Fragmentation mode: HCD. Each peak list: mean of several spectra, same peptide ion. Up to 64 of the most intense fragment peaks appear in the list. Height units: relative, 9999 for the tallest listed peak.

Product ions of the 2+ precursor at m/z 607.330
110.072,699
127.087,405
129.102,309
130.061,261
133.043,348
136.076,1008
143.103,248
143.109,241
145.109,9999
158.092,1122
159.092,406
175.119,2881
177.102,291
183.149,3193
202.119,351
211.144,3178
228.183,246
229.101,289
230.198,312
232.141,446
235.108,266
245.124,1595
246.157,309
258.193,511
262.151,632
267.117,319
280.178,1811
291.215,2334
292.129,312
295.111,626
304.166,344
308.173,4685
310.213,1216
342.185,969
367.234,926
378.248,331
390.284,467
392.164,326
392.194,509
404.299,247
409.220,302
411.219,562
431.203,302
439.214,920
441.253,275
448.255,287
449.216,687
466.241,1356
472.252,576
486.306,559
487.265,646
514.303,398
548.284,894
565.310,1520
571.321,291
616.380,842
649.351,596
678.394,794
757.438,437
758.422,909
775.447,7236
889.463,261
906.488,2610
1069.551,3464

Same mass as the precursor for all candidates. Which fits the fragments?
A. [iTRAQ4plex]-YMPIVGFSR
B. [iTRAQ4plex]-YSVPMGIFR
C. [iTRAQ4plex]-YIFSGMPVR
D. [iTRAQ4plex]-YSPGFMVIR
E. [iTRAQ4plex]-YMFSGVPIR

Choice A ([iTRAQ4plex]-YMPIVGFSR). Series b and y, matched ions: 11 for A, 3 for B, 3 for C, 3 for D and 5 for E.

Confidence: secure
Annotated peaks: 136.076 (imm. Y), 145.109 (cleaved tag), 158.092 (y1-NH3), 175.119 (y1), 183.149 (internal PI-CO), 211.144 (internal PI), 229.101 (internal MP), 235.108 (internal FS), 245.124 (y2-NH3), 262.151 (y2), 280.178 (a1), 292.129 (internal GFS), 304.166 (internal VGF), 308.173 (b1), 310.213 (internal PIV), 342.185 (internal MPI), 367.234 (internal PIVG), 392.194 (y3-NH3), 409.220 (y3), 411.219 (a2), 439.214 (b2), 441.253 (internal MPIV), 449.216 (y4-NH3), 466.241 (y4), 514.303 (internal PIVGF), 548.284 (y5-NH3), 565.310 (y5), 649.351 (b4), 678.394 (y6), 757.438 (y7-H2O), 758.422 (y7-NH3), 775.447 (y7), 889.463 (y8-NH3), 906.488 (y8)